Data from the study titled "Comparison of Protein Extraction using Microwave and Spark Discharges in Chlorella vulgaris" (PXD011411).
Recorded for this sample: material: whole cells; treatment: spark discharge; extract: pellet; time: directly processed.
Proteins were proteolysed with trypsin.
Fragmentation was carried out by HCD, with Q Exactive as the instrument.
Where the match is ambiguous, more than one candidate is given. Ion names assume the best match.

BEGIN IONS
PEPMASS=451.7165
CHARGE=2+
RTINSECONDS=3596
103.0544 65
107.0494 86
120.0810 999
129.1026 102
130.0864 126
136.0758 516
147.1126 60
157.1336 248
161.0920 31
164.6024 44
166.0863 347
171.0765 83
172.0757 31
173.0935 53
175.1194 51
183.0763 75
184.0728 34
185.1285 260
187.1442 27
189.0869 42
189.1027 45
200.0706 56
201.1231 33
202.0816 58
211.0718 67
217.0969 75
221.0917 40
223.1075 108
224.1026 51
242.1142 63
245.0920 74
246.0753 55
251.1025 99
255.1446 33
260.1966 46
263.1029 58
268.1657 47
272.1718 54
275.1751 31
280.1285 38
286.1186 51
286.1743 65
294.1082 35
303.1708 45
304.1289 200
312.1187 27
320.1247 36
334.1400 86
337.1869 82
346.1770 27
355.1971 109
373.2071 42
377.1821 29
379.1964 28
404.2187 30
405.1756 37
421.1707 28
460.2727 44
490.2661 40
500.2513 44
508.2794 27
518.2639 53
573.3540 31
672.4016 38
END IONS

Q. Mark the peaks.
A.
- 166.0863: y1
- 280.1285: y2
- 185.1285: b2
- 286.1743: b3
- 373.2071: b4
- 263.1029: y2-17
- 268.1657: b3-18
- 355.1971: b4-18
- 518.2639: b5-18
- 157.1336: a2
- 161.0920: internal TS-28
- 171.0765: internal TS-18
- 173.0935: internal AT
- 184.0728: internal SN-18
- 189.0869: internal TS
- 202.0816: internal SN
- 223.1075: internal SY-28
- 251.1025: internal SY
- 120.0810: immonium F
- 136.0758: immonium Y

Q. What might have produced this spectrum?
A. {"LATSYSNF": "95%"}

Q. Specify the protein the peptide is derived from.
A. Uncharacterized protein (D9Q98_009279, A0A9D4YWY6), residues 80 to 87.

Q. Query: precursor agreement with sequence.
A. Theoretical m/z = 451.7164, thus error = +0.3 ppm.